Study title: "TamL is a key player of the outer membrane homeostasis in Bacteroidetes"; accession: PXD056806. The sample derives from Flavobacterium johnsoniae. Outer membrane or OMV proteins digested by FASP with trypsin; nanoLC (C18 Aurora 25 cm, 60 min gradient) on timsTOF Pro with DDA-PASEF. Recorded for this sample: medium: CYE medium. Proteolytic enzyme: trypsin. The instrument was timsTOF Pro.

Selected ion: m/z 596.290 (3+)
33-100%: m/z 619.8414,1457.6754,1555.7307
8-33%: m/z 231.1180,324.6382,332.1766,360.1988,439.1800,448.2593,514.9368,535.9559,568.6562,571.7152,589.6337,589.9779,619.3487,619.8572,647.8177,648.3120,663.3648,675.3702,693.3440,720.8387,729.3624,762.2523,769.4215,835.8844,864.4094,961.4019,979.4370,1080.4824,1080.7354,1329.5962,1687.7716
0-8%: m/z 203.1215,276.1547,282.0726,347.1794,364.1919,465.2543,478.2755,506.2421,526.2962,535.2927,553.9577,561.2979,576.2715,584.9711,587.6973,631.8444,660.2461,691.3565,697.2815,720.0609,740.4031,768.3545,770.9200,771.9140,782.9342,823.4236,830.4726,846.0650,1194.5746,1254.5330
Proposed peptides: {"VMVYTLTDSDTNKDGK": "very strong, 99%"}
Modified residues: none
Molecular formula: C75H123N19O29S
Bonds covered: 8 of 15
Measured neutral mass: 1785.848 Da
Fragment matches: 561.2979: y5 | 864.4094: y8 | 979.4370: y9 | 1080.4824: y10 | 647.8177: y12^2 | 1457.6754: y13 | 1687.7716: y15 | 231.1180: b2 | 720.8387: y13-17^2 | 835.8844: y15-17^2 | 203.1215: a2